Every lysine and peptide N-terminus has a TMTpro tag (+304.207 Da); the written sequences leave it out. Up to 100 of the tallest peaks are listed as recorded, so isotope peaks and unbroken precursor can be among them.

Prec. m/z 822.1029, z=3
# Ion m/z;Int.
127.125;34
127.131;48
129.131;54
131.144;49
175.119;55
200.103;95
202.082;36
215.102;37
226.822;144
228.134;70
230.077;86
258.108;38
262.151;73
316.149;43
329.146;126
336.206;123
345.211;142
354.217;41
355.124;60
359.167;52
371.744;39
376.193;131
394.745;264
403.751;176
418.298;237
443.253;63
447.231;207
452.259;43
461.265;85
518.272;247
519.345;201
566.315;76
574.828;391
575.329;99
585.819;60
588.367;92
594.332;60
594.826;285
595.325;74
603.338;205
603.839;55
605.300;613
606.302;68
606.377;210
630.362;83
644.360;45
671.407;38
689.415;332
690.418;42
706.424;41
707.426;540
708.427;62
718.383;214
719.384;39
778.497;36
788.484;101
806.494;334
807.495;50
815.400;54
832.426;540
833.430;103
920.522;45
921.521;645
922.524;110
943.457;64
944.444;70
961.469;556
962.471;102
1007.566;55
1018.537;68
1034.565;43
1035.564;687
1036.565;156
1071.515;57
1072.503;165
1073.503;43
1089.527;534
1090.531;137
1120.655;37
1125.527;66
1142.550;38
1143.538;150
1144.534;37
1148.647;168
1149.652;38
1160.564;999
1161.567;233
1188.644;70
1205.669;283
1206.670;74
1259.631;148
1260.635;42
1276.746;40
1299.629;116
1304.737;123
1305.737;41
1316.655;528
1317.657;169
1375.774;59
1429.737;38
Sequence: LTSTVDNLGVAQENLSAANSR, 0.99
Chemical formula: C96[13C]7H175N29[15N]2O38 | Mass error: -0.9 ppm | Backbone bonds with an ion: 20 of 20 | Measured neutral mass: 2463.287 Da | Order not shown by the fragments: none
Identified fragments:
mz,ion
1160.564,y11
1035.564,b7
921.521,b6
605.300,y6
961.469,y9
707.426,b4
832.426,y8
1089.527,y10
1316.655,y13
806.494,b5
689.415,b4-18
1205.669,b9
518.272,y5
418.298,b1
1161.567,y11 isotope
718.383,y7
606.377,b3
447.231,y4
519.345,b2
1317.657,y13 isotope
1148.647,b8
1072.503,y10-17
1036.565,b7 isotope
1143.538,y11-17
1259.631,y12
1090.531,y10 isotope
376.193,y3
329.146,int(VDN)
1304.737,b10
1299.629,y13-17
922.524,b6 isotope
833.430,y8 isotope
962.471,y9 isotope
788.484,b5-18
200.103,int(AQ)
588.367,b3-18
230.077,int(DN)
1206.670,b9 isotope
262.151,y2
228.134,int(NL)
944.444,y9-17
1188.644,b9-17
1018.537,b7-17
606.302,y6 isotope
943.457,y9-18
708.427,b4 isotope
1375.774,b11
1071.515,y10-18
1007.566,a7
175.119,y1
815.400,y8-17
129.131,reporter ion
359.167,y3-17
807.495,b5 isotope
131.144,reporter ion
127.131,reporter ion
316.149,int(TVD)
1073.503,y10-17 isotope
1260.635,y12 isotope
690.418,b4-18 isotope
1305.737,b10 isotope
1276.746,a10
719.384,y7 isotope
1429.737,y14
1149.652,b8 isotope
1142.550,y11-18
258.108,int(QE)
1144.534,y11-17 isotope
215.102,int(VD)
1120.655,a8
202.082,int(NS)
778.497,a5
127.125,reporter ion

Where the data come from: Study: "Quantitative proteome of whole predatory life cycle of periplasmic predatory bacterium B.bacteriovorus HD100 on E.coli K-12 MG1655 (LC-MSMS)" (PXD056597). Material from Bdellovibrio bacteriovorus HD100 was analysed. Conditions of this sample: strain: HD100 and K-12 MG1655; material: cell pellet; genotype: wild type; medium: Ca/HEPES buffer. Digestion: trypsin. Spectra from Orbitrap Fusion Lumos.